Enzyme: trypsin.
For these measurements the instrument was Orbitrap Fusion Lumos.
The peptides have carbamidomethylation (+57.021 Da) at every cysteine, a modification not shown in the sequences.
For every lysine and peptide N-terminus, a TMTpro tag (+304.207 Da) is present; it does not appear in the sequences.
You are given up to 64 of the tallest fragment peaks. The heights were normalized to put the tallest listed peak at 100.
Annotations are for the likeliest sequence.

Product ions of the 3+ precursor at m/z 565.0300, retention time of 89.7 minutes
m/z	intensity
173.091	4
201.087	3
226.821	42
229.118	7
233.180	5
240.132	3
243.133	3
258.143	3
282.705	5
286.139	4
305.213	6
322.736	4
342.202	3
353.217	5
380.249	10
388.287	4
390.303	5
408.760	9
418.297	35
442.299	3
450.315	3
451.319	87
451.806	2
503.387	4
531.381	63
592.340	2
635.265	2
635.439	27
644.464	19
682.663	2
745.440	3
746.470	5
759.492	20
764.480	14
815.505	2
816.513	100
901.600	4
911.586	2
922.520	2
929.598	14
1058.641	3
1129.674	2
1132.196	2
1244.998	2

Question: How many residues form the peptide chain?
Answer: A total of 10 residues.

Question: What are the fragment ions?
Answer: internal EA-CO 173.091 | internal EA 201.087 | internal ID 229.118 | internal IE 243.133 | y2++ 282.705 | internal IDG 286.139 | tag ion 305.213 | internal IID 342.202 | a1+ 390.303 | b1+ 418.297 | y1+ 451.319 | a2+ 503.387 | b2+ 531.381 | y3+ 635.439 | b3+ 644.464 | y4-H2O+ 746.470 | b4+ 759.492 | y4+ 764.480 | b5+ 816.513 | a6+ 901.600 | b6-H2O+ 911.586 | b6+ 929.598 | b7+ 1058.641 | b8+ 1129.674

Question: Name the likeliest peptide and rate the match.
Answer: LIIDGIEALK (99%)

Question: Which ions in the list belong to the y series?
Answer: y1, y2, y3 and y4.

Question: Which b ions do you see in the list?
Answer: b1, b2, b3, b4, b5, b6, b7 and b8.